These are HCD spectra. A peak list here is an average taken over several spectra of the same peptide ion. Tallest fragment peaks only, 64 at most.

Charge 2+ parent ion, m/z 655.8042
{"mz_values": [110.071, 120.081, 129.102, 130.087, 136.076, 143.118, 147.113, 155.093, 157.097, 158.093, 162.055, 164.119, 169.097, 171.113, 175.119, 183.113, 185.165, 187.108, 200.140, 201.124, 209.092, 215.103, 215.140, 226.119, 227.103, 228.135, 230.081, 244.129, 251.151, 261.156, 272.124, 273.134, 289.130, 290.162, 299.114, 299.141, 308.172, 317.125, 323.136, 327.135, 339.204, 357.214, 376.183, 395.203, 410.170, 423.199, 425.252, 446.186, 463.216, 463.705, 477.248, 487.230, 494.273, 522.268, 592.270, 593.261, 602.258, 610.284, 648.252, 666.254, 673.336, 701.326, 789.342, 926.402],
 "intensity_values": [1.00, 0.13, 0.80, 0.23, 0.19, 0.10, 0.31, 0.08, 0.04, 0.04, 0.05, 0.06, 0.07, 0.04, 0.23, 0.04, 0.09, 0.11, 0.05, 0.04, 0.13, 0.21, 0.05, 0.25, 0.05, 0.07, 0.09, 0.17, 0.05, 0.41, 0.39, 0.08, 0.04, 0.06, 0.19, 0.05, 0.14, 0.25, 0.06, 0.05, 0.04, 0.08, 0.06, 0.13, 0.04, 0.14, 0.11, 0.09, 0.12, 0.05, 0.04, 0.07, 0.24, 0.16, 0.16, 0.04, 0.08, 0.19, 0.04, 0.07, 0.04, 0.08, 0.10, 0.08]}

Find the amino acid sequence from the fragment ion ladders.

Precursor (2+) at m/z 655.8042: neutral mass 1309.594 Da.

The y series is read from the C-terminus and starts from water plus a proton (19.018):
y1 147.113: +128.095 = K
y2 261.156: +114.043 = N
y3 376.183: +115.027 = D
y4 463.216: +87.033 = S
y5 610.284: +147.068 = F
y6 789.342: +179.058 = Y(+15.99)
y7 926.402: +137.060 = H
What remains between the final y ion and the whole peptide (MH+)? 384.20 = a gap of unknown composition

b ions, from the N-terminus, starting at a proton (1.007):
b2 215.103: +214.096 = a mass that would fit D + V
b3 272.124: +57.021 = G
b5 522.268: +250.144 = a mass that would fit H + L/I
b6 701.326: +179.058 = Y(+15.99)

Joining the ladders at b 272.124 and y 926.402: 113.08 = L/I

Combined: <214.096>GLHY(+15.99)FSDNK. These steps give only the mass of each gap. Read L as L or I.

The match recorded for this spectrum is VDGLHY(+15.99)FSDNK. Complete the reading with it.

214.096: VD, 214.095 by calculation
Its calculated mass is 1309.594 Da, and the precursor gives 1309.594.

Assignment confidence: almost certain
Fragment assignments:
110.071  imm H
129.102  y1-H2O
261.156  y2
272.124  b3
147.113  y1
317.125  internal HY(+15.99)
494.273  a5
130.087  y1-NH3
215.103  b2
610.284  y5
136.076  imm Y
244.129  a3
522.268  b5
592.270  y5-H2O
423.199  internal DGLH
308.172  internal GLH
120.081  imm F
463.216  y4
187.108  a2
789.342  y6
143.118  internal GL-CO
446.186  y4-NH3
230.081  internal DN
701.326  b6
926.402  y7
487.230  internal GLHY(+15.99)
376.183  y3
251.151  internal LH
463.705  y7^2
327.135  internal Y(+15.99)F
299.141  internal Y(+15.99)F-CO
593.261  y5-NH3
171.113  internal GL
289.130  internal HY(+15.99)-CO
673.336  a6